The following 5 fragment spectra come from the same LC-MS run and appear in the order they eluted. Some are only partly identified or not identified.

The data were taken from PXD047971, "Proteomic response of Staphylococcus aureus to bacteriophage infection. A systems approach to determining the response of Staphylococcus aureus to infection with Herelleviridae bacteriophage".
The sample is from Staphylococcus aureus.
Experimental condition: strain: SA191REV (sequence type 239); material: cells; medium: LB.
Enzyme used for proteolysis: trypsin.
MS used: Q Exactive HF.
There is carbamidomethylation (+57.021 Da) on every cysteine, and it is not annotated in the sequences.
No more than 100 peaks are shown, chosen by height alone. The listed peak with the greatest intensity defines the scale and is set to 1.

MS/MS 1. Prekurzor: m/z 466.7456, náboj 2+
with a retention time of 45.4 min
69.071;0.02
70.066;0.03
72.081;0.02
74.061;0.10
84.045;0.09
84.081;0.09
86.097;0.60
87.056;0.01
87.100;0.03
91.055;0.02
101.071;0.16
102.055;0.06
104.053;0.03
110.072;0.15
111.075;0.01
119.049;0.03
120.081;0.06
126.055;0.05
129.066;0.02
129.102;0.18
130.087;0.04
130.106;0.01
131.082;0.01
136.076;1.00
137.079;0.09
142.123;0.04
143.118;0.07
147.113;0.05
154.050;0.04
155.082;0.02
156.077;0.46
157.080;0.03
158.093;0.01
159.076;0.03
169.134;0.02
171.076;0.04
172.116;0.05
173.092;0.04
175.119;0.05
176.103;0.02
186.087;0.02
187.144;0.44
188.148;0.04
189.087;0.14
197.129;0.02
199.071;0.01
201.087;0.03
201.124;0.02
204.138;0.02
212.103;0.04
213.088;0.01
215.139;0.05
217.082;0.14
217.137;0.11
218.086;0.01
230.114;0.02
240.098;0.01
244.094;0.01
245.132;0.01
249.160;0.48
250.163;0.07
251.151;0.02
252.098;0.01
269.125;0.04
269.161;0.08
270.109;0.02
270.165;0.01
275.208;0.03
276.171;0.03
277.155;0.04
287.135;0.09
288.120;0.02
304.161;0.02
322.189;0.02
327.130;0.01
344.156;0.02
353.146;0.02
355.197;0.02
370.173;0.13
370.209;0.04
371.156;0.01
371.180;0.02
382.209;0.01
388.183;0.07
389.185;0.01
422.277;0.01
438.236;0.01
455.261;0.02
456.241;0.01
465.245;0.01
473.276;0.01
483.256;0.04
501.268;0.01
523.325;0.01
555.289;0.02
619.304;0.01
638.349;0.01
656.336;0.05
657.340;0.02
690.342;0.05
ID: YITGQTIH
Est. probability: 35%
Other possibilities: another sequence or form (65%)
Peak annotations:
- imm T, 74.061
- imm Q-NH3, 84.045
- imm L/I, 86.097
- imm L/I 13C, 87.100
- imm Q, 101.071
- imm H, 110.072
- imm H 13C, 111.075
- internal TG-CO, 131.082
- imm Y, 136.076
- imm Y 13C, 137.079
- y1, 156.077
- y1 13C, 157.080
- internal GQ-CO, 158.093
- internal TG, 159.076
- internal GQ, 186.087
- internal IT-CO, 187.144
- internal IT-CO 13C, 188.148
- internal IT-H2O, 197.129
- internal QT-H2O, 212.103
- internal IT, 215.139
- internal QT, 230.114
- a2, 249.160
- a2 13C, 250.163
- y2-H2O, 251.151
- internal TGQ-H2O, 269.125
- y2, 269.161
- y2 13C, 270.165
- b2, 277.155
- internal TGQ, 287.135
- y3, 370.209
- internal TGQT, 388.183
- internal TGQT 13C, 389.185
- y5, 555.289
- y6, 656.336
- y6 13C, 657.340

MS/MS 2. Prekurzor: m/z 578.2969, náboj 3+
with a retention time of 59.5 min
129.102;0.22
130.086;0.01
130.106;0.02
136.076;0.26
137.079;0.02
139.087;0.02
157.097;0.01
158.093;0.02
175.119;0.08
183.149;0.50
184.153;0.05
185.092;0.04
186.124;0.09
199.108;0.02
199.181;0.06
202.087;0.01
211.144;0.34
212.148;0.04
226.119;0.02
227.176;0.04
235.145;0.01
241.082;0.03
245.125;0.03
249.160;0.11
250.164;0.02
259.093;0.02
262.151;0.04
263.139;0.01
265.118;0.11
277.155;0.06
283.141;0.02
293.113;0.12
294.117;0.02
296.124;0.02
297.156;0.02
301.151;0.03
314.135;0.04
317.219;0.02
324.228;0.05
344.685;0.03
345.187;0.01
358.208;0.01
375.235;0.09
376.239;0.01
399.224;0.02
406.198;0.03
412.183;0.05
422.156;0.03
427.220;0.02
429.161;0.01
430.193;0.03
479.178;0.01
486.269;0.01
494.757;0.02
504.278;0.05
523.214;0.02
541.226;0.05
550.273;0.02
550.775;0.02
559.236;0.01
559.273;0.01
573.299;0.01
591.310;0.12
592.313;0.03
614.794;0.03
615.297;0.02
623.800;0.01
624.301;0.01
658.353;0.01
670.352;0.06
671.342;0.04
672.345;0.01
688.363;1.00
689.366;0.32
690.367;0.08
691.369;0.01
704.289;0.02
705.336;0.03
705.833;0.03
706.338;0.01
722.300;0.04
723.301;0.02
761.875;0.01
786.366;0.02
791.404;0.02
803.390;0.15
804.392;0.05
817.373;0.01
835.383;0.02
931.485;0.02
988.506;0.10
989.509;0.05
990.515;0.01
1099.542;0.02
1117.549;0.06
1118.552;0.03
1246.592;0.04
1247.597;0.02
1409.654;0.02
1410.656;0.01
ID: PLIYEEGKDPSEISR
Est. probability: 90%
Peak annotations:
- imm Y, 136.076
- imm Y 13C, 137.079
- internal PS-CO, 157.097
- y1-NH3, 158.093
- y1, 175.119
- a2, 183.149
- a2 13C, 184.153
- internal PS, 185.092
- internal GK, 186.124
- internal LI-CO, 199.181
- b2, 211.144
- b2 13C, 212.148
- internal LI, 227.176
- internal EE-H2O, 241.082
- y2-NH3, 245.125
- internal IY-CO, 249.160
- internal IY-CO 13C, 250.164
- internal EE, 259.093
- y2, 262.151
- internal YE-CO, 265.118
- internal IY, 277.155
- internal YE, 293.113
- internal YE 13C, 294.117
- internal PSE-H2O, 296.124
- internal GKD, 301.151
- internal PSE, 314.135
- b3, 324.228
- y6^2, 344.685
- y6^2 13C, 345.187
- y3-NH3, 358.208
- y3, 375.235
- y3 13C, 376.239
- internal IYE, 406.198
- internal YEE, 422.156
- internal PSEI, 427.220
- internal DPSE, 429.161
- internal EGKD, 430.193
- internal YEEG, 479.178
- y4-H2O, 486.269
- y9^2, 494.757
- y4, 504.278
- y10-H2O^2, 550.273
- y10-H2O^2 13C, 550.775
- y10^2, 559.273
- y5-H2O, 573.299
- y5, 591.310
- y5 13C, 592.313
- y11-H2O^2, 614.794
- y11-H2O^2 13C, 615.297
- y11^2, 623.800
- y11^2 13C, 624.301
- y6-H2O, 670.352
- y6-NH3, 671.342
- y6-NH3 13C, 672.345
- y6, 688.363
- y6 13C, 689.366
- y6 13C2, 690.367
- y6 13C3, 691.369
- y12^2, 705.336
- y12^2 13C, 705.833
- y12^2 13C2, 706.338
- y13^2, 761.875
- y7-NH3, 786.366
- y7, 803.390
- y7 13C, 804.392
- y8, 931.485
- y9, 988.506
- y9 13C, 989.509
- y9 13C2, 990.515
- y10-H2O, 1099.542
- y10, 1117.549
- y10 13C, 1118.552
- y11, 1246.592
- y11 13C, 1247.597
- y12, 1409.654
- y12 13C, 1410.656

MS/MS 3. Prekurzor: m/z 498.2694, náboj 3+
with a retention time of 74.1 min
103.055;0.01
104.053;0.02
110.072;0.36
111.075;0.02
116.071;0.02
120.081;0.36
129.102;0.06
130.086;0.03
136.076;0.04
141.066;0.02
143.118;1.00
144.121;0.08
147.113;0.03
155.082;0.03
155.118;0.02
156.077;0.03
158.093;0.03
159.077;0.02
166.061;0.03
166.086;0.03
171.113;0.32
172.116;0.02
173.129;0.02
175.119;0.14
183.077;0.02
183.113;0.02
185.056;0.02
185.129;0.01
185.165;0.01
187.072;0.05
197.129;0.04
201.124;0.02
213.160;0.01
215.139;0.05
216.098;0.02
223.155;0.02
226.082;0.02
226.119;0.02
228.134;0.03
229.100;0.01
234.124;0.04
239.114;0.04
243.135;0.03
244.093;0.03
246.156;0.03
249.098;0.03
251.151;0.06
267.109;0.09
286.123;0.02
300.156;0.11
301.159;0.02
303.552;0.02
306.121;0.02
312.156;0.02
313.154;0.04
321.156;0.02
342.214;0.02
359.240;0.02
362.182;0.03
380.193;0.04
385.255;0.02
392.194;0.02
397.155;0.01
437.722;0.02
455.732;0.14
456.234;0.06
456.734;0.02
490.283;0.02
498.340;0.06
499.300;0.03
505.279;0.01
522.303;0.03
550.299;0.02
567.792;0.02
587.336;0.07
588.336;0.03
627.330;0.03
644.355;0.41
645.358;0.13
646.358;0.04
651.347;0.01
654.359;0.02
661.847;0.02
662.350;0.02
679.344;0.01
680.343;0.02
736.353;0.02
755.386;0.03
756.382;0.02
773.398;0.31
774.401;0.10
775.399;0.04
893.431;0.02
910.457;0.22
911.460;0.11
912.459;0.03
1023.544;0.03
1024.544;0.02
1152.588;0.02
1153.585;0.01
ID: GIGLEIHEGPMLAR
Est. probability: 99%
Peak annotations:
- imm M, 104.053
- imm H, 110.072
- imm H 13C, 111.075
- a2, 143.118
- a2 13C, 144.121
- internal GP, 155.082
- y1-NH3, 158.093
- internal EG-CO, 159.077
- b2, 171.113
- b2 13C, 172.116
- y1, 175.119
- internal LA, 185.129
- internal EG, 187.072
- internal LE-CO, 215.139
- internal IH-CO, 223.155
- b3, 228.134
- internal PM, 229.100
- internal HE-CO, 239.114
- internal LE, 243.135
- y2, 246.156
- internal HE-H2O, 249.098
- internal IH, 251.151
- internal HE, 267.109
- internal GPM, 286.123
- internal GLE, 300.156
- internal GLE 13C, 301.159
- y3-NH3, 342.214
- y3, 359.240
- internal EIH-H2O, 362.182
- internal EIH, 380.193
- y8^2, 455.732
- y8^2 13C, 456.234
- y8^2 13C2, 456.734
- y4, 490.283
- y5, 587.336
- y5 13C, 588.336
- y6-NH3, 627.330
- y6, 644.355
- y6 13C, 645.358
- y6 13C2, 646.358
- y12^2, 661.847
- y12^2 13C, 662.350
- y7-H2O, 755.386
- y7, 773.398
- y7 13C, 774.401
- y7 13C2, 775.399
- y8-NH3, 893.431
- y8, 910.457
- y8 13C, 911.460
- y8 13C2, 912.459
- y9, 1023.544
- y9 13C, 1024.544
- y10, 1152.588
- y10 13C, 1153.585

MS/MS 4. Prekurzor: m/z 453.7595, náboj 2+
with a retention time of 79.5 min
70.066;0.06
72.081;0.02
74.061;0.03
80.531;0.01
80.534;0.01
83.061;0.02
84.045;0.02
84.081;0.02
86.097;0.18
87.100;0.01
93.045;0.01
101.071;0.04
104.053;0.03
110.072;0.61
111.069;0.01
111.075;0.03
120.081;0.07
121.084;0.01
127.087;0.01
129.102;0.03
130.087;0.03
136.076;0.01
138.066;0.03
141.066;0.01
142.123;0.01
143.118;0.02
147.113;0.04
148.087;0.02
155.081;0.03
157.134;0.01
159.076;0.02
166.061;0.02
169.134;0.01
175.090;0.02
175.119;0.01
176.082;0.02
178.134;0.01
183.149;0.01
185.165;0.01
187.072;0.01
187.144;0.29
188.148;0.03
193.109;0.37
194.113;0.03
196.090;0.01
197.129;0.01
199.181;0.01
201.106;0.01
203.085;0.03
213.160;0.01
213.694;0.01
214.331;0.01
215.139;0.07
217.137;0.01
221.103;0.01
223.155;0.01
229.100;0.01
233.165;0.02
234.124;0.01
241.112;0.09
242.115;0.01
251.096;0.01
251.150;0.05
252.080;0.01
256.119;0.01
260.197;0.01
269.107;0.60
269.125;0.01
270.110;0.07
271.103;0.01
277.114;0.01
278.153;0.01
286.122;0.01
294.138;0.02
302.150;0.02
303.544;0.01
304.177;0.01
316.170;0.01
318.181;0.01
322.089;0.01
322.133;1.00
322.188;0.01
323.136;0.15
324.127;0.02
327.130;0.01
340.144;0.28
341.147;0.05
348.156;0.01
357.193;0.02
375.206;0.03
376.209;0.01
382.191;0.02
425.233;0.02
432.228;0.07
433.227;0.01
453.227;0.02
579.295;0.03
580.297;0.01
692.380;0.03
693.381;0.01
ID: TLLFGPMK
Est. probability: 90%
Peak annotations:
- imm P, 70.066
- a1, 74.061
- imm K-NH3, 84.081
- imm L/I, 86.097
- imm L/I 13C, 87.100
- imm M, 104.053
- imm F, 120.081
- imm F 13C, 121.084
- y1-H2O, 129.102
- y1-NH3, 130.087
- y1, 147.113
- a2, 187.144
- a2 13C, 188.148
- b2-H2O, 197.129
- b2, 215.139
- y2, 278.153
- internal GPM, 286.122
- internal FGP, 302.150
- internal LFG, 318.181
- y3-H2O, 357.193
- y3, 375.206
- y3 13C, 376.209
- y4, 432.228
- y4 13C, 433.227
- y5, 579.295
- y5 13C, 580.297
- y6, 692.380
- y6 13C, 693.381

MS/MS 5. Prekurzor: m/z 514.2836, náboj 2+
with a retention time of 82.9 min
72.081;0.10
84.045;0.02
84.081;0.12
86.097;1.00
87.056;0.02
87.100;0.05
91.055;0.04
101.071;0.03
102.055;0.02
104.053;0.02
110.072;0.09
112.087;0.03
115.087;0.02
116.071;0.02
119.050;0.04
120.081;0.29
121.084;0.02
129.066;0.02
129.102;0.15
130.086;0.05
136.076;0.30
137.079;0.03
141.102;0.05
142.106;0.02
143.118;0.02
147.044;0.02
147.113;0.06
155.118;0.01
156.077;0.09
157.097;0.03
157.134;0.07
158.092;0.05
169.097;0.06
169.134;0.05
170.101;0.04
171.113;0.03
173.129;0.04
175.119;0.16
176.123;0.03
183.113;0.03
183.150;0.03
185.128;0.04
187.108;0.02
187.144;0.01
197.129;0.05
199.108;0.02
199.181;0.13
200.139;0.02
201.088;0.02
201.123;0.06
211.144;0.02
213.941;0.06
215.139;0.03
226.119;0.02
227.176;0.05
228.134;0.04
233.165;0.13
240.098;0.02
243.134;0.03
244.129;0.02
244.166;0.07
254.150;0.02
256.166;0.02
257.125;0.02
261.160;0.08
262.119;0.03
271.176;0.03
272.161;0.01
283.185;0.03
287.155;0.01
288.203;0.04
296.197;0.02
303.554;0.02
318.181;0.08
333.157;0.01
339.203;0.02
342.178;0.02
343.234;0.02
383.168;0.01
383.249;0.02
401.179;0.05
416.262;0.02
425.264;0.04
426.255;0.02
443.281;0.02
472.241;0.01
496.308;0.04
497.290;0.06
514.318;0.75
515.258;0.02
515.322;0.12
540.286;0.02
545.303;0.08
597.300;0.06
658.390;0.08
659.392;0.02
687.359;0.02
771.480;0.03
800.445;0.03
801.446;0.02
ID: LFGIPVSGTH
Est. probability: 60%
Other possibilities: another sequence or form (40%)
Peak annotations:
- imm V, 72.081
- imm L/I, 86.097
- imm L/I 13C, 87.100
- imm H, 110.072
- imm F, 120.081
- imm F 13C, 121.084
- y1, 156.077
- internal VSG-H2O, 226.119
- a2, 233.165
- internal VSG, 244.129
- y2, 257.125
- b2, 261.160
- b3, 318.181
- y4-H2O, 383.168
- y4, 401.179
- y6, 597.300